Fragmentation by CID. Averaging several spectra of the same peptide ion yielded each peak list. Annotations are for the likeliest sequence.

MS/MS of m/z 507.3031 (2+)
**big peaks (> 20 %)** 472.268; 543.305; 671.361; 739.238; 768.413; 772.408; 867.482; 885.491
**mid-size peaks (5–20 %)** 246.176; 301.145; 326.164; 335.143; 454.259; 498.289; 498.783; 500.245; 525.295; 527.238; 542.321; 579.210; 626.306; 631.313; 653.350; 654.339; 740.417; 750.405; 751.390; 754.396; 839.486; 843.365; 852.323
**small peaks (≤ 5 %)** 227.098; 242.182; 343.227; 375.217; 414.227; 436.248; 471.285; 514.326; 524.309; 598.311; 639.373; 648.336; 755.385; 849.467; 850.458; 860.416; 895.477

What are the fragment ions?
- 246.176: y2 +VK
- 375.217: y3 +E
- 472.268: y4 +P
- 543.305: y5 +A
- 671.361: y6 +Q
- 772.408: y7 +T
- 885.491: y8 +L
- 242.182: b2 +KL
- 343.227: b3 +T
- 471.285: b4 +Q
- 542.321: b5 +A
- 639.373: b6 +P
- 768.413: b7 +E
- 867.482: b8 +V
- 653.350: y6-H2O
- 654.339: y6-NH3
- 754.396: y7-H2O
- 755.385: y7-NH3
- 454.259: b4-NH3
- 524.309: b5-H2O
- 525.295: b5-NH3
- 750.405: b7-H2O
- 751.390: b7-NH3
- 849.467: b8-H2O
- 850.458: b8-NH3
- 514.326: a5
- 740.417: a7
- 839.486: a8
- 498.289: prec-H2O++
- 498.783: prec-NH3++
- 227.098: internal PE
- 301.145: internal TQA
- 326.164: internal PEV
- 414.227: internal LTQA

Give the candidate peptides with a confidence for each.
KLTQAPEVK (99%)

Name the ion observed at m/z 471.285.
The ion b4 gives the peak at m/z 471.285; it corresponds to the first 4 residues (KLTQ), charge 1+.